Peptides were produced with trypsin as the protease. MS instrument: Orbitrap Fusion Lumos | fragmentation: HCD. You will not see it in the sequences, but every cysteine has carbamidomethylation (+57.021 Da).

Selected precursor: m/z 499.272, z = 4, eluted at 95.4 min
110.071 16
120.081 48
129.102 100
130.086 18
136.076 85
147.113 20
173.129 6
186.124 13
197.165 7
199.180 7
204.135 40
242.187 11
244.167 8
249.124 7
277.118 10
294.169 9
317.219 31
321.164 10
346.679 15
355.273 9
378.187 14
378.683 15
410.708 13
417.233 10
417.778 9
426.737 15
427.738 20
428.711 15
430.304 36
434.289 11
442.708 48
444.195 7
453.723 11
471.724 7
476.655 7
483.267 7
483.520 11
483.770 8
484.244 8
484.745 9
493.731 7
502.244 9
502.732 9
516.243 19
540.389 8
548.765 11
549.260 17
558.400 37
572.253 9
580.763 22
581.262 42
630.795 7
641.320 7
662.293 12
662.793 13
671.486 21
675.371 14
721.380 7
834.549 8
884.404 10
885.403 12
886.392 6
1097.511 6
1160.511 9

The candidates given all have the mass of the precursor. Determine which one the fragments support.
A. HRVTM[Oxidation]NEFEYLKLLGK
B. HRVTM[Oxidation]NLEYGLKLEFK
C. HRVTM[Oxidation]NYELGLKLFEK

A = HRVTM[Oxidation]NEFEYLKLLGK.

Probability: 99%
Annotation:
H immonium 110.071
F immonium 120.081
y1-H2O 129.102
y1-NH3 130.086
Y immonium 136.076
y1 147.113
y2-H2O 186.124
y2 204.135
int(LK) 242.187
int(EF-CO) 249.124
int(EF) 277.118
b2 294.169
y3 317.219
b5 2+ 321.164
int(LKL) 355.273
b6 2+ 378.187
y7 2+ 417.778
y4 430.304
b7 2+ 442.708
p-CH4SO 4+ 483.267
p-CH4SO 4+ iso1 483.520
p-CH4SO 4+ iso2 483.770
b8 2+ 516.243
y5 558.400
b9-NH3 2+ 572.253
b9 2+ 580.763
b5 641.320
b10 2+ 662.293
b10 2+ iso1 662.793
y6 671.486
y7 834.549
b7 884.404
b9 1160.511